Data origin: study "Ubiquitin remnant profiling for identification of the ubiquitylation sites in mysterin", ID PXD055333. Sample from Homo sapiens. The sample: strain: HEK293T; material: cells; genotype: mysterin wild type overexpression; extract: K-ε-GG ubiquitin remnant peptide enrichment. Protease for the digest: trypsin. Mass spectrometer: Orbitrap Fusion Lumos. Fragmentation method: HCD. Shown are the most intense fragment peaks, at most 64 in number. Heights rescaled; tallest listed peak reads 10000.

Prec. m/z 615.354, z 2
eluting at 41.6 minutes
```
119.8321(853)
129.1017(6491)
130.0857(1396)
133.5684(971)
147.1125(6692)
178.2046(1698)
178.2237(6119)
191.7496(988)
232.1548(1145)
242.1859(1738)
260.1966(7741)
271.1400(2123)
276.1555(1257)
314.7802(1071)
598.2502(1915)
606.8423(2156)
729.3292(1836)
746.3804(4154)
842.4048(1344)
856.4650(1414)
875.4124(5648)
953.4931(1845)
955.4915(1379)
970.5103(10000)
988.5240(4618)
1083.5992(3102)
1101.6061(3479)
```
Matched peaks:
mz,ion
970.5103,b(7)
260.1966,y(2)
147.1125,y(1)
129.1017,y(1)-H2O
988.5240,y(7)
746.3804,y(6)
1101.6061,y(8)
1083.5992,b(8)
606.8423,precursor-NH3 2+
953.4931,b(7)-NH3
242.1859,b(2)
130.0857,y(1)-NH3
Ranked matches:
1) KLK[+114.0429]AWNDIK (99%)
Molecular formula: C56H92N16O15
Matched intensity: 64%
Backbone bonds with an ion: 5 of 8
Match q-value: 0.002
From protein: Large ribosomal subunit protein uL4 (RPL4, P36578)
Observed mass: 1228.693 Da